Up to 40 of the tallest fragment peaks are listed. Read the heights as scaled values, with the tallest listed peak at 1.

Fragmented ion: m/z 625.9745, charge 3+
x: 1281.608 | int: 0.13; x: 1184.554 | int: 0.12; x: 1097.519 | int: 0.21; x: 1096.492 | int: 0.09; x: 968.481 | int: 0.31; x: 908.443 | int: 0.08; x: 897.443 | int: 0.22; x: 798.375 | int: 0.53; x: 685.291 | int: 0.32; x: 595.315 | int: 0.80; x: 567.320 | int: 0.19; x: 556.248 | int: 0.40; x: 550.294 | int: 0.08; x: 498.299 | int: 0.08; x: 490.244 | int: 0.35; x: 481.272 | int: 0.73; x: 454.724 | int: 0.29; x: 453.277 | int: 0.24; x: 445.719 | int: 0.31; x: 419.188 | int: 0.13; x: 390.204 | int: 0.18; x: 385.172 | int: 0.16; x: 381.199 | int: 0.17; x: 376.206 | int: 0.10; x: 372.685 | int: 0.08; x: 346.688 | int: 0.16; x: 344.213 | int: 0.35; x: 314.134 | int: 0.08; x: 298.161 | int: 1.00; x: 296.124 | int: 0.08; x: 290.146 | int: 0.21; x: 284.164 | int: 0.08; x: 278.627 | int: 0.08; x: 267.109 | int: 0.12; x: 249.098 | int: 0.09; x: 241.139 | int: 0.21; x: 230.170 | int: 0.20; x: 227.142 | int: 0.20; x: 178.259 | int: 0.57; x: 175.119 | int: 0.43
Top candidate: [TMT6plex]-NHNPSEAVLEHEDR
Probability: 99%
Modified residues: a TMT 6/10/11-plex tag on the N-terminus; Error: -3.0 ppm; Bond coverage: 13 of 13; Observed mass: 1874.902 Da; Order not shown by the fragments: none
Peaks accounted for: b3^2 = 298.161, b3 = 595.315, b2 = 481.272, y6 = 798.375, y1 = 175.119, y4 = 556.248, b1 = 344.213, b7^2 = 490.244, y5 = 685.291, y8 = 968.481, b6-H2O^2 = 445.719, b6^2 = 454.724, a2 = 453.277, y7 = 897.443, y9 = 1097.519, b2^2 = 241.139, y2 = 290.146, intact tag = 230.170, a3 = 567.320, b5^2 = 390.204, b5-H2O^2 = 381.199, b4^2 = 346.688, int(PSEA) = 385.172, y11 = 1281.608, y3 = 419.188, int(EH) = 267.109, y10 = 1184.554, int(EH-H2O) = 249.098, y4^2 = 278.627, b6 = 908.443, int(PSE-H2O) = 296.124, int(PSE) = 314.134

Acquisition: The analysed material came from Cricetulus griseus. Sample details: tmt channels: CHO-K1-IgG cells, CHL-YN-IgG cells, lung tissue (triplicates); fraction: 23. Proteins were digested with trypsin. These are HCD spectra acquired on Orbitrap Fusion Lumos.